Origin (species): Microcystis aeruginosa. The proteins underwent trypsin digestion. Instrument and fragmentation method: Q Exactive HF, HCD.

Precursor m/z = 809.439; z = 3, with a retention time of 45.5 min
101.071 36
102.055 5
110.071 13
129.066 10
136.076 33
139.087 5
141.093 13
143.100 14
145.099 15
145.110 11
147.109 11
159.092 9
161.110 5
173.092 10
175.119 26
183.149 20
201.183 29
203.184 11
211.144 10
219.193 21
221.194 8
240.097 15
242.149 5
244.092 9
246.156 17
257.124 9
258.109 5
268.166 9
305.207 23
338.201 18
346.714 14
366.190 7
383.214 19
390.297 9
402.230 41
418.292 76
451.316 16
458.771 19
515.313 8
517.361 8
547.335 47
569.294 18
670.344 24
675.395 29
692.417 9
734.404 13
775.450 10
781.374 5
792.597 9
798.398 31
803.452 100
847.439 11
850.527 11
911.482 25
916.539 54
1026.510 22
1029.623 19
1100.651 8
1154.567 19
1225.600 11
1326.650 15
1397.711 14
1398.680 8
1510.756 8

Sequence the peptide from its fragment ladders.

With a charge of 3+, the precursor at m/z 809.439 amounts to 2425.295 Da as a neutral molecule.

y series | from C-terminus | start H2O + H+ (19.018):
y1 175.119: +156.101 = R
y2 246.156: +71.037 = A
y3 383.214: +137.058 = H
y4 569.294: +186.080 = W
y5 670.344: +101.050 = T
y6 798.398: +128.054 = Q
y7 911.482: +113.084 = L/I
y8 1026.510: +115.028 = D
y9 1154.567: +128.057 = Q
y10 1225.600: +71.033 = A
y11 1326.650: +101.050 = T
y13 1510.756: +184.106 = a gap, perhaps A + L/I
Remaining mass between the last y ion and MH+: 915.55 = a stretch of undetermined residues

b ladder from the N-terminus, baseline proton = 1.007:
b1 418.292: +417.285 = L/I with the terminal +304.21
b2 547.335: +129.043 = E
b3 675.395: +128.060 = Q
b4 803.452: +128.057 = Q
b5 916.539: +113.087 = L/I
b6 1029.623: +113.084 = L/I
b7 1100.651: +71.028 = A

The spectrum matches (itraq8)-LEQQILATAQDIQTWHAR, whose calculated mass is 2425.302 Da. The steps do not tell L from I, so the letters chosen there are not shown by the ladders.

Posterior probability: 0.99
Explained peaks: y1+ at 175.119 | y2+ at 246.156 | y3+ at 383.214 | y4+ at 569.294 | y5+ at 670.344 | y6+ at 798.398 | y7+ at 911.482 | y8+ at 1026.510 | y9+ at 1154.567 | y10+ at 1225.600 | y11+ at 1326.650 | y13+ at 1510.756 | b1+ at 418.292 | b2+ at 547.335 | b3+ at 675.395 | b4+ at 803.452 | b5+ at 916.539 | b6+ at 1029.623 | b7+ at 1100.651 | y3-NH3+ at 366.190 | y6-NH3+ at 781.374 | a1+ at 390.297 | int. AT at 173.092 | int. EQ-H2O at 240.097 | int. QI at 242.149 | int. QD at 244.092 | int. QQ at 257.124 | int. EQ at 258.109 | Q immonium at 101.071 | E immonium at 102.055 | H immonium at 110.071 | W immonium at 159.092